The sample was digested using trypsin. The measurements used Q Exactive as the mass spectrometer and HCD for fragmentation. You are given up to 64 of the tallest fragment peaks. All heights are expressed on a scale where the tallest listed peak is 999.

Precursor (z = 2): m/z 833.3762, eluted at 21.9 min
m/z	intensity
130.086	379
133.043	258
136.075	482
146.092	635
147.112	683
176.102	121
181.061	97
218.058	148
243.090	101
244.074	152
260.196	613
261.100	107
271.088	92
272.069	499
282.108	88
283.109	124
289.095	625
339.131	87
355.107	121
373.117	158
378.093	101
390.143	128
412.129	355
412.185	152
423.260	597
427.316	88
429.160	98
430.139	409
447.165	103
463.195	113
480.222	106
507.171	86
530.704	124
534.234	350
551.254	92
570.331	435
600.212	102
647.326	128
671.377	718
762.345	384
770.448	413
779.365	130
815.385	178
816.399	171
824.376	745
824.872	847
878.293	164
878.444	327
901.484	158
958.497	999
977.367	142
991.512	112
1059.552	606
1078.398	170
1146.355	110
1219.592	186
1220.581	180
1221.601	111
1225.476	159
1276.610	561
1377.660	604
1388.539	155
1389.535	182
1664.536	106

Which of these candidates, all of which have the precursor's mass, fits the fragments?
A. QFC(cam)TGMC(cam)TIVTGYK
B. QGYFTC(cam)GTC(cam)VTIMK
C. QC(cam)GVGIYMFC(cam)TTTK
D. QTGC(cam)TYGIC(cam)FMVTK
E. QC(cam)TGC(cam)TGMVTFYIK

Answer: E
How many b and y ions match? 1 for A, 1 for B, 3 for C, 3 for D and 15 for E.

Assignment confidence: 0.99
Explained peaks: [(147.112, "y1"), (260.196, "y2"), (423.260, "y3"), (570.331, "y4"), (671.377, "y5"), (770.448, "y6"), (901.484, "y7"), (958.497, "y8"), (1059.552, "y9"), (1219.592, "y10"), (1276.610, "y11"), (1377.660, "y12"), (289.095, "b2"), (390.143, "b3"), (447.165, "b4"), (130.086, "y1-NH3"), (271.088, "b2-H2O"), (272.069, "b2-NH3"), (373.117, "b3-NH3"), (429.160, "b4-H2O"), (430.139, "b4-NH3"), (878.293, "b8-H2O"), (977.367, "b9-H2O"), (1078.398, "b10-H2O"), (1225.476, "b11-H2O"), (1388.539, "b12-H2O"), (1389.535, "b12-NH3"), (261.100, "a2"), (824.376, "parent-H2O^2+"), (824.872, "parent-NH3^2+"), (218.058, "int GC(cam)"), (412.185, "int TFY"), (133.043, "imm. C(cam)"), (136.075, "imm. Y")]